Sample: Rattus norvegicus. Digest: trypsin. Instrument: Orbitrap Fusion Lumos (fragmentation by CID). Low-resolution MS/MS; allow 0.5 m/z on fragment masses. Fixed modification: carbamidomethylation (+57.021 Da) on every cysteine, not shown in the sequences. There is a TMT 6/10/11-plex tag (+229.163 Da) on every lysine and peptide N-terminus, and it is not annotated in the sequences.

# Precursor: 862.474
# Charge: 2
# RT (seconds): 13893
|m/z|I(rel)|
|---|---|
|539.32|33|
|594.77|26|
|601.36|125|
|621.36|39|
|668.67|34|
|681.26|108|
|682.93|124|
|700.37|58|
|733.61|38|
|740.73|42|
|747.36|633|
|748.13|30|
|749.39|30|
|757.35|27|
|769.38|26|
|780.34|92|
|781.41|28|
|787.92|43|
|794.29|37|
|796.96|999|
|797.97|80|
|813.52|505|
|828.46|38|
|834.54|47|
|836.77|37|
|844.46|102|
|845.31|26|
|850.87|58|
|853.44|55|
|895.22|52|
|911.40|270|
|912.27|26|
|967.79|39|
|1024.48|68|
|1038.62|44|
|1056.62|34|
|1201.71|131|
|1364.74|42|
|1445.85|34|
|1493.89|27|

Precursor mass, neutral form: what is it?
1722.933 Da, found by subtracting 1.00728 from the m/z and multiplying the difference by 2.

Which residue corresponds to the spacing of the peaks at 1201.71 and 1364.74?
The separation is 163.03, consistent with tyrosine (Y) at residue mass 163.06.

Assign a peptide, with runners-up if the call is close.
1. TLGAQLPQYYEVL	99%

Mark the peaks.
813.52 b6 | 911.40 y7 | 1201.71 b9 | 1024.48 y8 | 700.37 b5 | 853.44 precursor-H2O++ | 1038.62 b8 | 1364.74 b10 | 1493.89 b11 | 912.27 y7 isotope